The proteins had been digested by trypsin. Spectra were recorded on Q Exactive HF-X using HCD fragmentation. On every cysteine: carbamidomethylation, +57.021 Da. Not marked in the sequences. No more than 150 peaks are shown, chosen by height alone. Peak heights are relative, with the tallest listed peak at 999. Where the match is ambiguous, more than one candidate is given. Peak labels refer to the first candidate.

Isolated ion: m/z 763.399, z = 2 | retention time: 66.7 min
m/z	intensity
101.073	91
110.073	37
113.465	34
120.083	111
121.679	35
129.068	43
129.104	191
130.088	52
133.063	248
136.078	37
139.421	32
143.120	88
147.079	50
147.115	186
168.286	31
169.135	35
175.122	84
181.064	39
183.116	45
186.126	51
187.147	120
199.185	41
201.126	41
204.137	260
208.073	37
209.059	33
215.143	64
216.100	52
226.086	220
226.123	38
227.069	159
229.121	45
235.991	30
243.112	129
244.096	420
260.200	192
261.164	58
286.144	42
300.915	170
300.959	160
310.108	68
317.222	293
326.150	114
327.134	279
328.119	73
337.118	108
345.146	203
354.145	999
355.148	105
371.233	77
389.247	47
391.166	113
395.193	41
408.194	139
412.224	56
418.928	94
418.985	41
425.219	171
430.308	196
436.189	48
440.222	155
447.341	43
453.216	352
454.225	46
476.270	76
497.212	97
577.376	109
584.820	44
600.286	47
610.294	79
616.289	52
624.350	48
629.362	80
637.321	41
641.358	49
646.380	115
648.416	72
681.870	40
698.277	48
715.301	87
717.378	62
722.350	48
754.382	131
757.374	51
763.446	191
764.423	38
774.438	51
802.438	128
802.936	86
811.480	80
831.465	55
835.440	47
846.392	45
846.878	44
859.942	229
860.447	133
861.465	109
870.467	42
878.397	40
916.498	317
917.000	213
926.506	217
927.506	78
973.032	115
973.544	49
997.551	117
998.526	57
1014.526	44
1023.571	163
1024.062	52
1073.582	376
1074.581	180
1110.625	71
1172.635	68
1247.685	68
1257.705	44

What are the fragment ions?
147.115 y1+, 204.137 y2+, 317.222 y3+, 430.308 y4+, 577.376 y5+, 648.416 y6+, 811.480 y7+, 926.506 y8+, 1073.582 y9+, 226.086 b2+, 354.145 b3+, 453.216 b4+, 600.286 b5+, 129.104 y1-H2O+, 130.088 y1-NH3+, 186.126 y2-H2O+, 208.073 b2-H2O+, 209.059 b2-NH3+, 337.118 b3-NH3+, 436.189 b4-NH3+, 326.150 a3+, 425.219 a4+, 497.212 int(FDYA), 101.073 imm. Q, 120.083 imm. F, 136.078 imm. Y, 355.148 b3+ isotope, 927.506 y8+ isotope, 1074.581 y9+ isotope

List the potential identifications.
(pyro)-QNQVFDYAFILGK, very high
Likely interfering peptide: DQTIIDGLGEHIYANFLELK, charge 3, m/z 763.74; its peaks: 244.096 b2+, 260.200 y2+, 345.146 b3+, 389.247 y3+, 763.446 y6+, 997.551 y8+